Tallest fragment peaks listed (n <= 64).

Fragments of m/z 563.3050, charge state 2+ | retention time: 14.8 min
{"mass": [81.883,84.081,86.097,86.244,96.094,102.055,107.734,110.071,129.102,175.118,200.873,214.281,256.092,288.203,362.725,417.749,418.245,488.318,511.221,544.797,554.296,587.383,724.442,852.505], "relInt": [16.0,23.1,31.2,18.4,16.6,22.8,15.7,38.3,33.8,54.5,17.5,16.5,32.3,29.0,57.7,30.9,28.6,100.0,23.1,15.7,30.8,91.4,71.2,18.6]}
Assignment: GSEQHVSIIR (confident, 99%)
Modifications: none | Formula: C47H80N16O16 | Bonds covered: 6 of 9 | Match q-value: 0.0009 | Source protein: 14-3-3 domain-containing protein (ASPBRDRAFT_197436, A0A1L9UGE7) | Location: 103-112 | Taxon: Aspergillus brasiliensis | Observed mass: 1124.595 Da
Assignments:
- 488.32: y4
- 587.38: y5
- 724.44: y6
- 362.73: y6++
- 175.12: y1
- 110.07: imm(H)
- 256.09: b3-H2O
- 86.10: imm(L/I)
- 417.75: y7-H2O++
- 554.30: p-H2O++
- 288.20: y2
- 418.25: y7-NH3++
- 102.06: imm(E)
- 852.51: y7

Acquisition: Species sampled: Aspergillus brasiliensis CBS 101740. The protein sample was treated with trypsin for digestion. Spectrometer: Q Exactive HF.